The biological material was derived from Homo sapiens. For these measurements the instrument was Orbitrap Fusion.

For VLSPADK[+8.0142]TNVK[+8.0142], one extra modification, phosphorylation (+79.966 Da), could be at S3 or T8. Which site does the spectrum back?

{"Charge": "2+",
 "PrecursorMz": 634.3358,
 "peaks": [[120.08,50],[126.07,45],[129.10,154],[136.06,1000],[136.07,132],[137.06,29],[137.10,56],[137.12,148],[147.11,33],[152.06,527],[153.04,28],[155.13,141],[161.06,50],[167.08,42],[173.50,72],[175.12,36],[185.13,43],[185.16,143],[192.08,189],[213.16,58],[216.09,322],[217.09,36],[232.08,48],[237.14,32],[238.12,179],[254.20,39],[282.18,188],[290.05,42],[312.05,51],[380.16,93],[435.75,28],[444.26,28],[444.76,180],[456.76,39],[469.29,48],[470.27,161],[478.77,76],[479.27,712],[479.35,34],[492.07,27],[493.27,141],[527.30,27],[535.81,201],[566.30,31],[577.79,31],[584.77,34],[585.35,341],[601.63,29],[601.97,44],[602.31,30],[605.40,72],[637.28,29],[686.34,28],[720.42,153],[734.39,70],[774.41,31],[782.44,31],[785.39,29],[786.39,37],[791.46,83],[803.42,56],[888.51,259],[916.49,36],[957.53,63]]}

Ion(s) y8 2+ at 444.76, y6 at 720.42 and y8 at 888.51: match for S3, no match for T8. Assigned site S3: VLS[+79.9663]PADK[+8.0142]TNVK[+8.0142].

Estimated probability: 99%
Identified fragments: 155.13 (y1), 254.20 (y2), 469.29 (y4), 605.40 (y5), 720.42 (y6), 791.46 (y7), 888.51 (y8), 444.76 (y8 2+), 213.16 (b2), 380.16 (b3), 137.12 (y1-H2O), 435.75 (y8-H2O 2+), 957.53 (y9-H3PO4), 479.27 (y9-H3PO4 2+), 535.81 (y10-H3PO4 2+), 282.18 (b3-H3PO4), 916.49 (b9-H3PO4), 185.16 (a2), 585.35 (prec-H3PO4 2+)